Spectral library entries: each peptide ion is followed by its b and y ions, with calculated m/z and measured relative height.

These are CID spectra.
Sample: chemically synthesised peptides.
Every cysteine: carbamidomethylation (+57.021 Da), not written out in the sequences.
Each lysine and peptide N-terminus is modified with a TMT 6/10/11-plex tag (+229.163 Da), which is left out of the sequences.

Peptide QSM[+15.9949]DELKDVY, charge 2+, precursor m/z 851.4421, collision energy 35
358.229 7 b1
445.261 3 b2
592.296 2 b3
653.857 12 b7 2+
672.831 2 y9 2+
707.323 17 b4
711.371 100 b8 2+
753.434 6 y4
760.905 51 b9 2+
836.366 6 b5
866.518 7 y5
949.450 2 b6
995.561 22 y6
1110.588 4 y7
1344.655 5 y9

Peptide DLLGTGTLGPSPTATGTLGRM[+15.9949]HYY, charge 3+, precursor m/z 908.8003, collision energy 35
345.145 8 y2
421.684 2 y6 2+
458.281 6 b2
478.226 2 y7 2+
482.203 2 y3
557.261 2 y9 2+
571.365 11 b3
607.785 3 y10 2+
628.387 9 b4
629.239 5 y4
643.303 3 y11 2+
729.434 8 b5
742.354 16 y13 2+
785.340 22 y5
785.870 3 y14 2+
786.456 8 b6
842.361 18 y6
862.907 23 y16 2+
887.504 100 b7
919.449 1 y17 2+
955.445 5 y7
969.973 1 y18 2+
998.483 4 y19 2+
1000.588 30 b8
1049.007 12 y20 2+
1056.493 5 y8
1057.609 40 b9
1077.518 4 y21 2+
1113.515 11 y9
1122.099 10 b21 2+
1134.060 2 y22 2+
1154.662 1 b10
1190.628 19 b22 2+
1214.562 10 y10
1241.694 18 b11
1285.599 6 y11
1386.647 2 y12
1439.794 2 b13
1483.700 8 y13
1510.831 1 b14
1570.732 1 y14
1667.785 3 y15
1668.901 2 b16
1724.806 2 y16

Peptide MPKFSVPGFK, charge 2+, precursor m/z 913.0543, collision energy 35
361.211 7 b1
376.276 6 y1
523.344 3 y2
525.315 1 b5 2+
574.849 2 b6 2+
580.366 2 y3
651.886 1 b8 2+
677.418 58 y4
684.426 1 y8 2+
725.420 2 b9 2+
732.953 100 y9 2+
776.487 5 y5
815.521 4 b3
863.519 6 y6
962.590 4 b4
1010.587 5 y7
1049.622 8 b5
1148.690 31 b6
1302.764 1 b8
1449.833 4 b9
1464.898 18 y9

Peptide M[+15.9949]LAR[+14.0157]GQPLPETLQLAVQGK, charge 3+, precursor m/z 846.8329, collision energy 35
376.276 8 y1
377.206 1 b1
433.297 40 y2
458.765 3 b6 2+
543.348 6 y8 2+
561.327 45 b3
563.834 11 b8 2+
612.360 1 b9 2+
660.424 46 y4
676.882 10 b10 2+
706.919 7 y11 2+
727.405 15 b11 2+
731.444 50 b4
783.947 13 b12 2+
788.465 2 b5
811.988 2 y13 2+
904.528 71 y15 2+
916.524 8 b6
940.037 100 b15 2+
972.604 13 y7
989.586 60 y16 2+
1013.576 1 b7
1025.104 1 y17 2+
1053.601 53 b17 2+
1082.111 11 b18 2+
1085.688 4 y8
1126.660 17 b8
1186.736 4 y9
1352.756 2 b10
1412.831 7 y11
1566.888 3 b12
1694.946 1 b13

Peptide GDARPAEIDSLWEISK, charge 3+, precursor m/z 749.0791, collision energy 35
287.192 2 b1
315.182 3 b4 2+
376.276 12 y1
402.219 53 b2
446.260 1 y5 2+
463.308 48 y2
473.256 2 b3
502.803 1 y6 2+
520.290 3 b8 2+
576.392 42 y3
577.804 100 b9 2+
621.320 18 b10 2+
629.357 3 b4
660.374 1 y9 2+
677.862 23 b11 2+
705.434 33 y4
770.901 27 b12 2+
835.423 45 b13 2+
886.991 2 y13 2+
891.514 37 y5
922.509 66 y14 2+
926.489 7 b7
935.481 12 b15 2+
980.023 1 y15 2+
1004.598 3 y6
1091.630 45 y7
1154.600 4 b9
1206.657 3 y8
1241.632 2 b10
1319.741 3 y9
1354.716 7 b11
1616.873 2 y12
1669.838 1 b13

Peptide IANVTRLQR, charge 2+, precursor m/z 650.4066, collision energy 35
303.178 1 y2
343.254 6 b1
414.291 3 b2
416.262 4 y3
442.779 4 b6 2+
443.764 1 y7 2+
479.283 1 y8 2+
499.321 3 b7 2+
528.334 6 b3
563.351 16 b8 2+
572.363 100 y4
627.403 11 b4
673.410 4 y5
728.450 3 b5
772.479 3 y6
884.552 3 b6
886.522 2 y7
957.559 4 y8
997.636 2 b7
1125.694 17 b8

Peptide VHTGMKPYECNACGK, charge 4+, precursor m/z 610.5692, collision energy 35
233.652 1 b2 2+
297.168 13 y3 2+
312.687 3 b4 2+
329.239 2 b1
332.686 7 y4 2+
371.560 6 b6 3+
376.276 12 y1
378.207 2 b5 2+
389.708 2 y5 2+
403.911 3 b7 3+
433.297 71 y2
458.265 4 b8 3+
466.298 5 b2
469.723 4 y6 2+
501.279 9 b9 3+
534.244 4 y7 2+
554.623 15 b10 3+
556.836 45 b6 2+
562.290 17 y10 3+
567.345 4 b3
592.637 51 b11 3+
593.328 100 y3
605.363 2 b7 2+
616.316 11 b12 3+
624.367 2 b4
624.977 1 y12 3+
658.660 4 y13 3+
664.365 81 y4
669.660 64 b13 3+
686.894 6 b8 2+
688.667 8 b14 3+
704.346 1 y14 3+
751.416 19 b9 2+
755.407 2 b5
778.408 4 y5
831.431 6 b10 2+
842.931 5 y10 2+
888.452 8 b11 2+
923.971 13 b12 2+
938.439 2 y6